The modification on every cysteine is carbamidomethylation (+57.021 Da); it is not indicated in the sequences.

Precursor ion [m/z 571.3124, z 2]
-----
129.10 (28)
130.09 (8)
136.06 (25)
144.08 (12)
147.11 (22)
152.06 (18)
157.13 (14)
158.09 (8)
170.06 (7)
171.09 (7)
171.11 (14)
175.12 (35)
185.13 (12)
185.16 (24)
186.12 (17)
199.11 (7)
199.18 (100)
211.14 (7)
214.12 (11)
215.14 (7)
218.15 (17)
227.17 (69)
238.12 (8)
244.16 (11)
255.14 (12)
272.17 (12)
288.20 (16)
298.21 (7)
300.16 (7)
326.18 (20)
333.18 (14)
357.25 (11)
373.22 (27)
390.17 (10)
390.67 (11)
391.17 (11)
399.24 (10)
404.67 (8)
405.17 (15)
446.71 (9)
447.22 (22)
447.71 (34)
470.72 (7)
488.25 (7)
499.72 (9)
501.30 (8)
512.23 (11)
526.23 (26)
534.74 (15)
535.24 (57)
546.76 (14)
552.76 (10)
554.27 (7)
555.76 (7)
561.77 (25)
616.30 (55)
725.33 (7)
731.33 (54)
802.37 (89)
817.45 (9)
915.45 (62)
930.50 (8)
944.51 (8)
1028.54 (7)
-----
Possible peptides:
  LLIADGADTPR | 0.99
Modifications: none; Calculated monoisotopic mass: 1140.6139 Da; Mass error: -3.2 ppm; Matched intensity: 48%; Bonds covered: 9 of 10; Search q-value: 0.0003; Protein: Cytochrome c (Rmet_4636, Q1LEC8); Protein positions: 108-118; Organism: Cupriavidus metallidurans; Neutral mass: 1140.610 Da; Residues whose order the peaks leave open: G6-A7
Identified fragments:
y1 175.12
y2 272.17
y3 373.22
y4 488.25
y6 616.30
y7 731.33
y8 802.37
y9 915.45
y10 1028.54
b2 227.17
y1-NH3 158.09
y2-NH3 255.14
a2 199.18
internal-IA-CO 157.13
internal-TP-CO 171.11
internal-IA 185.13
internal-TP 199.11
internal-LIA 298.21
internal-IAD 300.16

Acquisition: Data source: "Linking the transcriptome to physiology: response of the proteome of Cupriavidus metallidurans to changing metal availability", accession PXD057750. Species sampled: Cupriavidus metallidurans CH34. The sample: medium: Tris-buffered mineral salt medium with sodium gluconate. Enzymatic digestion was performed using trypsin. Spectra were acquired by HCD fragmentation; the instrument was Orbitrap Exploris 480.